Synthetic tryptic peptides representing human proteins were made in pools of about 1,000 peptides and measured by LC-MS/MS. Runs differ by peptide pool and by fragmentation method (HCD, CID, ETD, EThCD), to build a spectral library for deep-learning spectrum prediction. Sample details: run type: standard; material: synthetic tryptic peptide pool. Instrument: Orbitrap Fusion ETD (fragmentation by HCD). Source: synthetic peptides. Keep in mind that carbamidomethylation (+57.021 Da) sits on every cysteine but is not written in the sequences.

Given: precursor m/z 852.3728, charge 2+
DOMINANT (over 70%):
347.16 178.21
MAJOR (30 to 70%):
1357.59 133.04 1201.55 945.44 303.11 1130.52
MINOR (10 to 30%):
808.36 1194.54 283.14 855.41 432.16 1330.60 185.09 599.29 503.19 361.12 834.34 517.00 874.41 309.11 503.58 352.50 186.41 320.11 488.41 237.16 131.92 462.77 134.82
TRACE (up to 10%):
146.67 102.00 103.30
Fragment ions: 347.16 is y4; 874.41 is y9; 945.44 is y10 +A; 1130.52 is y12 +GQ; 1201.55 is y13 +A; 1330.60 is y14 +E; 303.11 is b3 +AAC; 503.19 is b5 +AE; 1194.54 is b13; 1357.59 is b14 +Y; 185.09 is PS internal; 361.12 is CAE internal; 432.16 is ACAE internal; 133.04 is Imm-C(cam)
Proposed peptides: {"AACAEAGQAGVHAYPSGS": "high, 90%"}
Mods: only the fixed ones; Formula: C70H106N22O26S; Mass error: -3.5 ppm; Termini: one end was not made by the enzyme